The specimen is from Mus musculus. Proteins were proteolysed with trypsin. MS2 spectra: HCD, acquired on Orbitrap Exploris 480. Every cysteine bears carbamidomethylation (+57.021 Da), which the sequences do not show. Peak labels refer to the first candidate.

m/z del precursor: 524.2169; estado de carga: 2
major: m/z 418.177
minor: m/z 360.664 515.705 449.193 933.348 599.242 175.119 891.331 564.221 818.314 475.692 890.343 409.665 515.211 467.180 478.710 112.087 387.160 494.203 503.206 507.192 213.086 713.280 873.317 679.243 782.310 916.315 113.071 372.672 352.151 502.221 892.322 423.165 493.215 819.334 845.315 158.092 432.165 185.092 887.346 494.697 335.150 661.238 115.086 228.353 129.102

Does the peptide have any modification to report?
No, there is none to report.

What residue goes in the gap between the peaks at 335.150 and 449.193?
The peaks are 114.043 apart, matching asparagine (N) with residue mass 114.043.

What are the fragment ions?
175.119 (y1 +R), 335.150 (y2 +C), 449.193 (y3 +N), 564.221 (y4 +D), 360.664 (y5^2 +R), 418.177 (y6^2 +D), 475.692 (y7^2 +D), 213.086 (b2 +PD), 599.242 (b5 +DRD), 713.280 (b6 +N), 873.317 (b7 +C), 158.092 (y1-NH3), 432.165 (y3-NH3), 352.151 (y5-NH3^2), 818.314 (y6-NH3), 409.665 (y6-NH3^2), 933.348 (y7-NH3), 185.092 (a2), 845.315 (a7), 515.211 (precursor-H2O^2), 515.705 (precursor-NH3^2), 387.160 (internal DDR), 112.087 (imm. R-NH3)

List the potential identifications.
PDDRDNCR
Reliability: 99%
Runners-up: none